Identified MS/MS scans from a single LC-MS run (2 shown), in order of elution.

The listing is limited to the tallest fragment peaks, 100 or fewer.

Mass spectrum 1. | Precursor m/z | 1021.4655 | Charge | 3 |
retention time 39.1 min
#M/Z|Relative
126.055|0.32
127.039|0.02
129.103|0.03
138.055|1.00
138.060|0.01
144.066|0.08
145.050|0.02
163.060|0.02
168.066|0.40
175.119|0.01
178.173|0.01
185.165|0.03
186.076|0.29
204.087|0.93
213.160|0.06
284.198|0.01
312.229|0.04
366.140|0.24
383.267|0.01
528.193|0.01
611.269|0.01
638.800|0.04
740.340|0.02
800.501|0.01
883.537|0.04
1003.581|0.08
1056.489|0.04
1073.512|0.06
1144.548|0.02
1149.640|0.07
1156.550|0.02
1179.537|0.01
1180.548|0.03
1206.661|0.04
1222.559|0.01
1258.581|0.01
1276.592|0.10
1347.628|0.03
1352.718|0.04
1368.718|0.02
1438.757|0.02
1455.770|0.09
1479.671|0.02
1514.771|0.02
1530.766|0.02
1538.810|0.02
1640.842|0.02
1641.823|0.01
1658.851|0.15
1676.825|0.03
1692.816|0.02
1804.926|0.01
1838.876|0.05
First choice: VLVAPPSEEANTTK with an N-glycan of about 1607 Da, composition not settled
Conf.: probable, 90%
Matched peaks:
m/z 129.103: y1-H2O
m/z 138.055: HexNAc fragment
m/z 144.066: HexNAc fragment
m/z 168.066: HexNAc-2H2O
m/z 185.165: a2
m/z 186.076: HexNAc-H2O
m/z 204.087: HexNAc
m/z 213.160: b2
m/z 284.198: internal LVA
m/z 312.229: b3
m/z 366.140: HexHexNAc
m/z 383.267: b4
m/z 528.193: Hex2HexNAc
m/z 611.269: internal PPSEEA
m/z 1056.489: y10-NH3
m/z 1073.512: y10
m/z 1144.548: y11
m/z 1455.770: Y0
m/z 1658.851: Y1

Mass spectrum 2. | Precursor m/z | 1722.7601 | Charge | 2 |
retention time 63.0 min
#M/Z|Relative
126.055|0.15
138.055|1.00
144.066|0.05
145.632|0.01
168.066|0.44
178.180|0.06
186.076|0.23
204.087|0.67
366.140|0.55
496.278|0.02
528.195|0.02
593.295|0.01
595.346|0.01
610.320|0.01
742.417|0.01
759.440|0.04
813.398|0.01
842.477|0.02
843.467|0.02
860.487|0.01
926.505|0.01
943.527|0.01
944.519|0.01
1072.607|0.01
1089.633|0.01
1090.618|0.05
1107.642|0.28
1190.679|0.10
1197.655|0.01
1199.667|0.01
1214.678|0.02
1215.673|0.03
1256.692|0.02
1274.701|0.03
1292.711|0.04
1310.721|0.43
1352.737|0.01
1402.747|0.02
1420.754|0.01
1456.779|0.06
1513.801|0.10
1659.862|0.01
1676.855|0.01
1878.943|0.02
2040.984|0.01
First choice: VLTLAN[+2336.8511]FTTK
Conf.: probable, 90%
Chemical formula: C141H234N18O79; Calculated mass: 3443.4847 Da; Error: +6.1 ppm; Bond coverage: 4 of 9; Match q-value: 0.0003
Matched peaks:
m/z 138.055: HexNAc fragment
m/z 144.066: HexNAc fragment
m/z 168.066: HexNAc-2H2O
m/z 186.076: HexNAc-H2O
m/z 204.087: HexNAc
m/z 366.140: HexHexNAc
m/z 496.278: y4
m/z 528.195: Hex2HexNAc
m/z 593.295: y5-NH3
m/z 595.346: b6-NH3
m/z 610.320: y5
m/z 742.417: b7-NH3
m/z 759.440: b7
m/z 842.477: b8-H2O
m/z 843.467: b8-NH3
m/z 860.487: b8
m/z 943.527: b9-H2O
m/z 944.519: b9-NH3
m/z 1107.642: Y0
m/z 1310.721: Y1
m/z 1456.779: Y1+Fuc
m/z 1513.801: Y2
m/z 1659.862: Y2+Fuc

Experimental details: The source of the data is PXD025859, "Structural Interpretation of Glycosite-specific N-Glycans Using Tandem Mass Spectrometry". The study develops StrucGP, an algorithm for interpreting site-specific N-glycan structures on intact glycopeptides from tandem mass spectra. Intact glycopeptides from mouse brain, Drosophila cells and a mixture of four standard glycoproteins were analysed, using different combinations of desalting and enrichment columns and exoglycosidase digestions (sialidase, fucosidase, hexosaminidase, galactosidase) to validate the structure assignments. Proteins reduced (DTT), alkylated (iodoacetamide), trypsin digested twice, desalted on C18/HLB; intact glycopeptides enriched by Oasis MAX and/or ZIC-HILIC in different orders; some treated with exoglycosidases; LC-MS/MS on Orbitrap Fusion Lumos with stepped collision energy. Sample details: organism: Mus musculus; material: brain; treatment: sialidase. The digest was prepared with trypsin. For these measurements the instrument was Orbitrap Fusion Lumos and fragmentation was done by HCD.